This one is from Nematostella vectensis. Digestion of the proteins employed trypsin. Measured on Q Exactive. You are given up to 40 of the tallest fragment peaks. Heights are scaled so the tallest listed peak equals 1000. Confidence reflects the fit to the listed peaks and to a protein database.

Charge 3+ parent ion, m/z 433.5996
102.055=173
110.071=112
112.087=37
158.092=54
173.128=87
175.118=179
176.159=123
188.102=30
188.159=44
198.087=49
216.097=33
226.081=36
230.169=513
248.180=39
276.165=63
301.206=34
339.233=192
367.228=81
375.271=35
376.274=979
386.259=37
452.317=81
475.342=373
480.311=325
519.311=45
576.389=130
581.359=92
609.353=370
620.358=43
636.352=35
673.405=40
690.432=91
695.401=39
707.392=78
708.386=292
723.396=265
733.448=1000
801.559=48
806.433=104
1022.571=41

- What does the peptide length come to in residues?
  Length: 7 residues.

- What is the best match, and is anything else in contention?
  [TMT6plex]-HIENTVK[TMT6plex]
Assignment confidence: 0.99

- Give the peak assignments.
  376.274 -> y(1) | 230.169 -> intact tag | 475.342 -> y(2) | 609.353 -> b(3) | 480.311 -> b(2) | 723.396 -> b(4) | 339.233 -> a(1) | 102.055 -> Imm-E | 576.389 -> y(3) | 110.071 -> Imm-H | 806.433 -> b(5)-H2O | 581.359 -> a(3) | 690.432 -> y(4) | 452.317 -> a(2) | 367.228 -> b(1) | 198.087 -> int NT-H2O | 673.405 -> y(4)-NH3 | 695.401 -> a(4) | 216.097 -> int NT | 188.102 -> int NT-CO

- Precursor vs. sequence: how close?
  Computed m/z 433.5993, giving +0.8 ppm error.

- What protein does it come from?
  von Willebrand factor A domain-containing protein 5A (NEMVEDRAFT_v1g234280, A7RNW3), residues 530 to 536 (not unique: other genes encoding it, 1).

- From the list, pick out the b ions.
  b1, b2, b3 and b4.